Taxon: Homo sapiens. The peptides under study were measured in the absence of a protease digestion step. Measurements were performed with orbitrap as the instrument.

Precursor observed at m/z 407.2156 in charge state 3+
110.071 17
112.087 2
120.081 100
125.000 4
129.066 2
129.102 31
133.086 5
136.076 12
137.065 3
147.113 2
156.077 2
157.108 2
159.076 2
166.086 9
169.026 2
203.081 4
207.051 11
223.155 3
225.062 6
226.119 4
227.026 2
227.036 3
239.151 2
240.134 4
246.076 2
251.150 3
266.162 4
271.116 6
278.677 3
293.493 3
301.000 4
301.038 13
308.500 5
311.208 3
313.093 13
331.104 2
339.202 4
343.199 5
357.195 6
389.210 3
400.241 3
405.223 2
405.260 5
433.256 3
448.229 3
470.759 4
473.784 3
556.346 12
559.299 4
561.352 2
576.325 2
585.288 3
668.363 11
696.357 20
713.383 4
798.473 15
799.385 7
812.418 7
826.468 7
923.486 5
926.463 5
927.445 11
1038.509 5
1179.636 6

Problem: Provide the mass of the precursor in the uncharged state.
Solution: 1218.625 Da; that is (m/z − 1.00728) times 3.

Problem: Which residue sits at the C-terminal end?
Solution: It is phenylalanine (F).

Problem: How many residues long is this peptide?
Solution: 9 amino acid residues.

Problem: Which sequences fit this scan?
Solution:
1. KQYRHINNF | 99%

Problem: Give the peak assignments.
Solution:
| m/z | ion |
|---|---|
| 110.071 | Imm-H |
| 112.087 | Imm-R-NH3 |
| 120.081 | b_2-H2O++ |
| 136.076 | Imm-Y |
| 166.086 | y_1+ |
| 223.155 | internal-HI-CO |
| 239.151 | b_2-H2O+ |
| 240.134 | b_2-NH3+ |
| 251.150 | internal-HI |
| 357.195 | b_5++ |
| 405.223 | b_6-NH3++ |
| 448.229 | internal-QYR |
| 470.759 | b_7++ |
| 559.299 | b_4-NH3+ |
| 576.325 | b_4+ |
| 585.288 | internal-QYRH |
| 696.357 | b_5-NH3+ |
| 713.383 | b_5+ |
| 798.473 | a_6+ |
| 826.468 | b_6+ |
| 923.486 | b_7-NH3+ |

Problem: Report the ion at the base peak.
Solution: The ion observed at m/z 120.081 is b_2-H2O++. It represents the first 2 residues (KQ), charge 2+ after loss of water.